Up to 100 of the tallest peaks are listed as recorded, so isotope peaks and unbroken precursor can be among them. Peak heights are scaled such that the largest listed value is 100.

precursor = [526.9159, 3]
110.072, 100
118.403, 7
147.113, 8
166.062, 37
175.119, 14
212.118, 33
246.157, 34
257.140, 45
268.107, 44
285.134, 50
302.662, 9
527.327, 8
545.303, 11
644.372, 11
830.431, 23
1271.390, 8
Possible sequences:
1) FHPDDHGEVVAEAR: fairly confident
PTMs: none; Theoretical neutral mass: 1577.7223 Da; Share of listed intensity explained: 65%; Backbone bonds with an ion: 6 of 13; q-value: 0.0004; Order not fixed by the main ion series: F1-H2, P3-H6, G7-E8, V10-E12
Ions assigned: 110.072 (imm. H), 175.119 (y1), 246.157 (y2), 257.140 (a2), 285.134 (b2), 545.303 (y5), 644.372 (y6), 830.431 (y8)

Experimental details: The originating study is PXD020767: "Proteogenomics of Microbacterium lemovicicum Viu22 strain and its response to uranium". The sample was obtained from Microbacterium sp. LEw-1055. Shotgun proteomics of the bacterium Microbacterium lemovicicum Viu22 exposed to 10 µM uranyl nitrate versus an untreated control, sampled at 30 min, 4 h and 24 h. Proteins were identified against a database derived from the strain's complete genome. Conditions of this sample: strain: Viu22. The peptides come from proteins digested with trypsin. Spectra from Q Exactive HF.